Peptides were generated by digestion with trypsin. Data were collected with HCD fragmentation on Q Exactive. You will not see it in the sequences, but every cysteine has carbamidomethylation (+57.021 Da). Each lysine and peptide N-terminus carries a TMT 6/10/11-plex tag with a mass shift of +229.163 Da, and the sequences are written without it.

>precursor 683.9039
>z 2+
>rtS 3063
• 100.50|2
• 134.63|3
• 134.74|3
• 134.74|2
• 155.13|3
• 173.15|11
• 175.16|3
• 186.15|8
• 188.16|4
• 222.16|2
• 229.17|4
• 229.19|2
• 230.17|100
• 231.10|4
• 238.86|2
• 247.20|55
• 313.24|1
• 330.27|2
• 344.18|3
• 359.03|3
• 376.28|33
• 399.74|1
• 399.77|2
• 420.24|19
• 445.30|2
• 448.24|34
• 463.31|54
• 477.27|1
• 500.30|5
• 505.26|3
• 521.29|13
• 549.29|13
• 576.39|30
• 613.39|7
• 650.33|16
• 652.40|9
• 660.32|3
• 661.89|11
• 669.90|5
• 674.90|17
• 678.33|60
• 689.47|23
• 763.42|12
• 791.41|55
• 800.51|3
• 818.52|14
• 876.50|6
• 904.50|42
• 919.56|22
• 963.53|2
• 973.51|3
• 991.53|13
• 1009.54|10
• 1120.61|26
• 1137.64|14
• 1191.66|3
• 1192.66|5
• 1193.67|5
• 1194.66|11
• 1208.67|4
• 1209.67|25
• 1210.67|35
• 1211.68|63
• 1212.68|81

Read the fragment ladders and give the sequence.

The precursor sits at m/z 683.9039 with charge 2+, so the neutral mass is 1365.793 Da.

y ladder (C-terminus first), start = water + proton (19.018):
y1 376.28: +357.26 = K(+229.16)
y2 463.31: +87.03 = S
y3 576.39: +113.08 = L/I
y4 689.47: +113.08 = L/I
y5 818.52: +129.05 = E
y6 919.56: +101.04 = T
Between the last y ion and the whole peptide (MH+): 447.24 = a gap consistent with A + M(+15.99), or M + S, after taking off the terminal +229.16

b ladder from the N-terminus, baseline proton = 1.007:
b? 448.24: +447.23 = a gap consistent with A + M(+15.99), or M + S, after taking off the terminal +229.16
b? 549.29: +101.05 = T
b? 678.33: +129.04 = E
b? 791.41: +113.08 = L/I
b? 904.50: +113.09 = L/I
b? 991.53: +87.03 = S
Remainder from the last b ion to MH+ minus water: 357.26 = K(+229.16)

Partial sequence: {447.23}TELLSK. Read L as L or I.

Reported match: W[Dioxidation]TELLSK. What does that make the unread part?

447.23 Da is [TMT6plex]-W[Dioxidation], whose residues add up to 447.232.
Whole peptide: calculated 1365.791 Da, measured 1365.793.

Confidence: 90%
Fragment ions: 376.28 [y1]; 463.31 [y2]; 576.39 [y3]; 689.47 [y4]; 818.52 [y5]; 919.56 [y6]; 448.24 [b1]; 549.29 [b2]; 678.33 [b3]; 791.41 [b4]; 904.50 [b5]; 991.53 [b6]; 445.30 [y2-H2O]; 800.51 [y5-H2O]; 660.32 [b3-H2O]; 973.51 [b6-H2O]; 420.24 [a1]; 521.29 [a2]; 650.33 [a3]; 763.42 [a4]; 876.50 [a5]; 963.53 [a6]; 674.90 [parent-H2O^2]; 231.10 [int. TE]; 344.18 [int. TEL]; 230.17 [whole tag]